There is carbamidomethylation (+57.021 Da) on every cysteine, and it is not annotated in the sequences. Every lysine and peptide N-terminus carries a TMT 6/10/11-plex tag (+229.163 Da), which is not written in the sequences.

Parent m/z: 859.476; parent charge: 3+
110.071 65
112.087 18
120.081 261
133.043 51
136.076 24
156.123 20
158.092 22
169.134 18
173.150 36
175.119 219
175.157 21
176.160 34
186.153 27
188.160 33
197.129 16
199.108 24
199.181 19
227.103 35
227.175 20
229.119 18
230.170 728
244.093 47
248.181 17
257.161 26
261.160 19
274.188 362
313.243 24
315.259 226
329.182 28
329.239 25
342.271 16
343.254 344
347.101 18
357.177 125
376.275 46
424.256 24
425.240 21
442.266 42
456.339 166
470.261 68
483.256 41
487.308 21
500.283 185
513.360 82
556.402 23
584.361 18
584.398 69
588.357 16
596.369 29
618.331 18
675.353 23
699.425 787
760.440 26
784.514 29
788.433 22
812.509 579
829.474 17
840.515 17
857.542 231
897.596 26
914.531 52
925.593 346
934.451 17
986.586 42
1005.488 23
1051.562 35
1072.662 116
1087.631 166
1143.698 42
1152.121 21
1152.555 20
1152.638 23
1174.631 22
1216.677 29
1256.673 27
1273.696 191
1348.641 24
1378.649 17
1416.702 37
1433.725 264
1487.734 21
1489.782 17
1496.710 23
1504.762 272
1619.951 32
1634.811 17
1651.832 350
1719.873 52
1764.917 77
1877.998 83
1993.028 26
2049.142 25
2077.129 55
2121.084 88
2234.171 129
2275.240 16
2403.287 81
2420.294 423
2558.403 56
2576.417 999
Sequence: ILGADLIFACGETEKPEVR
Est. probability: 0.99
PTMs: only the fixed ones
Calculated monoisotopic mass: 2575.4086 Da
Intensity explained: 84%
Taxon: Homo sapiens
Measured neutral mass: 2575.406 Da
Matched peaks: 175.119 (y1 +R), 274.188 (y2 +V), 500.283 (y4 +PE), 857.542 (y5 +K), 986.586 (y6 +E), 1087.631 (y7 +T), 1216.677 (y8 +E), 1273.696 (y9 +G), 1433.725 (y10 +C), 1504.762 (y11 +A), 1651.832 (y12 +F), 1764.917 (y13 +I), 1877.998 (y14 +L), 1993.028 (y15 +D), 2121.084 (y17 +GA), 2234.171 (y18 +L), 343.254 (b1 +I), 456.339 (b2 +L), 513.360 (b3 +G), 584.398 (b4 +A), 699.425 (b5 +D), 812.509 (b6 +L), 925.593 (b7 +I), 1072.662 (b8 +F), 1143.698 (b9 +A), 1489.782 (b12 +CGE), 1719.873 (b14 +TE), 2077.129 (b15 +K), 1152.121 (b17(2+) +PE), 158.092 (y1-17), 257.161 (y2-17), 483.256 (y4-17), 840.515 (y5-17), 1256.673 (y9-17), 1416.702 (y10-17), 1487.734 (y11-17), 1634.811 (y12-17), 315.259 (a1), 556.402 (a4), 784.514 (a6), 897.596 (a7), 2049.142 (a15), 2576.417 (prec), 199.108 (int(PE-28)), 199.181 (int(LI-28)), 227.103 (int(PE)), 227.175 (int(LI)), 229.119 (int(DL)), 244.093 (int(GAD)), 261.160 (int(IF)), 347.101 (int(CGE)), 357.177 (int(LGAD)), 487.308 (int(EK)), 584.361 (int(EKP)), 588.357 (int(TEK)), 112.087 (imm R-17), 120.081 (imm F), 133.043 (imm C(cam)), 230.170 (cleaved tag)

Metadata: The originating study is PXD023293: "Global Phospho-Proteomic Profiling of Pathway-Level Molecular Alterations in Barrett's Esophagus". Origin (species): Homo sapiens. Sample details: material: esophageal biopsy; multiplexed: Barrett's esophagus, paired adjacent normal and non-Barrett's control biopsies. The protease here was trypsin. Note that the instrument was Q Exactive HF-X. The software merged each recognised isotope cluster into one peak at charge 1.